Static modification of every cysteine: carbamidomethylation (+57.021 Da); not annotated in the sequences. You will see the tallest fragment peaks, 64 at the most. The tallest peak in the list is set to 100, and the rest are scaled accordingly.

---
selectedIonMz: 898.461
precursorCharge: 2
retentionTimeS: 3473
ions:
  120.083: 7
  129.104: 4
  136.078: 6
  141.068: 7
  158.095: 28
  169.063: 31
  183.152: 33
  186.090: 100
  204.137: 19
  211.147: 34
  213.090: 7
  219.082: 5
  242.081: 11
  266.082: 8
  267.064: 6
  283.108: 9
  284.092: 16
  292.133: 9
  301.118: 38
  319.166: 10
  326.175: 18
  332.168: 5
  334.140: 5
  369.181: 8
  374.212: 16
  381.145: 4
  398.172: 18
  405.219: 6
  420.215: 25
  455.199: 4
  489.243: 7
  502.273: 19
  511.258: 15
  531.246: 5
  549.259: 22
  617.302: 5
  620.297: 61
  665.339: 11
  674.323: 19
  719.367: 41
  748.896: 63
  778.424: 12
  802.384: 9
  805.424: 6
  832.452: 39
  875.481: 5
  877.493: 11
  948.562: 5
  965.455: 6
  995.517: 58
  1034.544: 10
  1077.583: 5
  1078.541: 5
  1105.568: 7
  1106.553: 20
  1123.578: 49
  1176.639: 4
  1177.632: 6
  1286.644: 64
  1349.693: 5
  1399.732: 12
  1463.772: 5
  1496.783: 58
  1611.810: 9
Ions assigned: y9 (1034.544), y12 (1349.693), y14++ (805.424), b3 (334.140), y1-NH3 (158.095), b2-H2O (169.063), b15-H2O++ (802.384), imm. F (120.083)
First choice: ADFLSEVGKETEMLAR [fairly high]
PTMs: none; Chemical formula: C77H126N20O27S; Calculated mass: 1794.8822 Da; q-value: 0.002; Precursor neutral mass: 1794.907 Da; Residues whose order the peaks leave open: A1-D2, S5-V7, G8-R16

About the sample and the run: Cleavage enzyme: trypsin. Data were collected with HCD fragmentation on Q Exactive HF-X.